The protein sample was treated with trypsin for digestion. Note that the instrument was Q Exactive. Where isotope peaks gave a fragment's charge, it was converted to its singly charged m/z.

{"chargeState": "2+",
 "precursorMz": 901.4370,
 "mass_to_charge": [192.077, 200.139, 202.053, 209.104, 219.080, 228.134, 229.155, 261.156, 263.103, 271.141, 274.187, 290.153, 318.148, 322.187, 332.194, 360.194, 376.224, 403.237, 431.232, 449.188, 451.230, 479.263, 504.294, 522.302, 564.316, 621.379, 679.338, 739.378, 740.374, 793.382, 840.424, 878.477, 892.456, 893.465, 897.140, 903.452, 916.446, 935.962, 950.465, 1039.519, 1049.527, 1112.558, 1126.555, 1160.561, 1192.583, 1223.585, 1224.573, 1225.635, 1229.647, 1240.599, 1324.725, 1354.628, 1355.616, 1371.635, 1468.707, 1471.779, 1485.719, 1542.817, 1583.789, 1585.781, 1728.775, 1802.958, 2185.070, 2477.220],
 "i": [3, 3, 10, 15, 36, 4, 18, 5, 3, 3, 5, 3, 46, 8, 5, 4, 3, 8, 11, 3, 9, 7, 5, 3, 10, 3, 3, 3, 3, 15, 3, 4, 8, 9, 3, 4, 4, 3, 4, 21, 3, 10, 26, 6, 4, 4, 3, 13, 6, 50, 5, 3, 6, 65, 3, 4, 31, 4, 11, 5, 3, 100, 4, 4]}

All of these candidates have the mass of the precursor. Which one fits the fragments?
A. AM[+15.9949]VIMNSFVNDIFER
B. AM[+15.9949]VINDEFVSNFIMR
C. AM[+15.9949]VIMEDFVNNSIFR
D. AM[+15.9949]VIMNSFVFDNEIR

A fits best.

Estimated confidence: near certain, 98%
Fragment ions:
m/z 451.230: y3
m/z 564.316: y4
m/z 679.338: y5
m/z 793.382: y6
m/z 892.456: y7
m/z 1039.519: y8
m/z 1126.555: y9
m/z 1240.599: y10
m/z 1371.635: y11
m/z 1583.789: y13
m/z 219.080: b2
m/z 318.148: b3
m/z 431.232: b4
m/z 290.153: a3
m/z 403.237: a4
m/z 360.194: M[+15.9949]VI internal
m/z 893.465: y7 M+1